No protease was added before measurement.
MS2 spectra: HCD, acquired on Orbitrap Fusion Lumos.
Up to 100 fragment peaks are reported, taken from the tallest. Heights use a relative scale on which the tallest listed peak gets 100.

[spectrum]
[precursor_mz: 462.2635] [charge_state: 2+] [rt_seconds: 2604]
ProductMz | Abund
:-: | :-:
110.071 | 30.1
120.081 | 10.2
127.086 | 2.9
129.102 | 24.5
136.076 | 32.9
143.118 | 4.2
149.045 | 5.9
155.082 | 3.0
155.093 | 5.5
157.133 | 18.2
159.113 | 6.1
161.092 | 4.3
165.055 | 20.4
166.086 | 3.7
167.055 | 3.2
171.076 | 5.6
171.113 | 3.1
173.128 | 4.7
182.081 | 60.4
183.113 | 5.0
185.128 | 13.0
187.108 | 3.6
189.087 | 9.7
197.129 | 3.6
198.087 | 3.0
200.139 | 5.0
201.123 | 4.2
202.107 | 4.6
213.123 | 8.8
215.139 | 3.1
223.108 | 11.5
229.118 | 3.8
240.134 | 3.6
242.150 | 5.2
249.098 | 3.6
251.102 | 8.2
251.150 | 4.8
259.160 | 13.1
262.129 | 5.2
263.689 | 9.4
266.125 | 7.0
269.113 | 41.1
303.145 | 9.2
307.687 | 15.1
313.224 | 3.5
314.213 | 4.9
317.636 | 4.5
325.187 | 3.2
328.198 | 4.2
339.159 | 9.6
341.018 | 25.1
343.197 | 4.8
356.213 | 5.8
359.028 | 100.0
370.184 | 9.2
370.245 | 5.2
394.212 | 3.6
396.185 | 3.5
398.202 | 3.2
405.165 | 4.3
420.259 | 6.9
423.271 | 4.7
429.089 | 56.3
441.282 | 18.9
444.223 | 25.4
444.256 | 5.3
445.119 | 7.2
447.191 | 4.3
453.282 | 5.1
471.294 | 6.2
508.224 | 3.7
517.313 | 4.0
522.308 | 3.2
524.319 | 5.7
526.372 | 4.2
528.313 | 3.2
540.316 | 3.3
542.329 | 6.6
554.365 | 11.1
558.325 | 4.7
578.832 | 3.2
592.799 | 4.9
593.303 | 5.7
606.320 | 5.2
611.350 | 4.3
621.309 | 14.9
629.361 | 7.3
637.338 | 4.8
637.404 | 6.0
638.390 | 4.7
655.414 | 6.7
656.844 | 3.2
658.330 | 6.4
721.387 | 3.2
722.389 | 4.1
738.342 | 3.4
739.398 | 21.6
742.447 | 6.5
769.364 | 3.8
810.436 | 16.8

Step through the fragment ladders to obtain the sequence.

In neutral form, the 2+ precursor at m/z 462.2635 has a mass of 922.512 Da.

Start at 19.018 (water plus a proton) and follow the y series from the C-terminus:
y1 182.081: +163.063 = Y
y2 269.113: +87.032 = S
y(n) 739.398: +470.285 = a gap (residues unknown)
y(n) 810.436: +71.038 = A
Interval from the last y ion to the full peptide (MH+): 113.08 = L/I

From a start of one proton (1.007), the b ions read from the N-terminal end:
b2 185.128: +184.121 = a gap (could be A + L/I, in either order)
b3 313.224: +128.096 = K
b4 441.282: +128.058 = Q
b5 554.365: +113.083 = L/I
b6 655.414: +101.049 = T
b7 742.447: +87.033 = S
Gap from the last b ion to MH+ - H2O: 163.06 = Y

The peptide comes out as LAKQITSY, calculated mass 922.512 Da. The ladders do not distinguish L from I.

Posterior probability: 99%
Identified fragments: 136.08 = imm Y | 157.13 = a2 | 182.08 = y1 | 185.13 = b2 | 251.10 = y2-H2O | 269.11 = y2 | 313.22 = b3 | 325.19 = internal QIT-H2O | 328.20 = internal AKQ | 343.20 = internal QIT | 370.25 = internal KQI | 423.27 = b4-H2O | 441.28 = b4 | 471.29 = internal KQIT | 526.37 = a5 | 554.37 = b5 | 637.40 = b6-H2O | 638.39 = b6-NH3 | 655.41 = b6 | 721.39 = y6-H2O | 739.40 = y6 | 742.45 = b7 | 810.44 = y7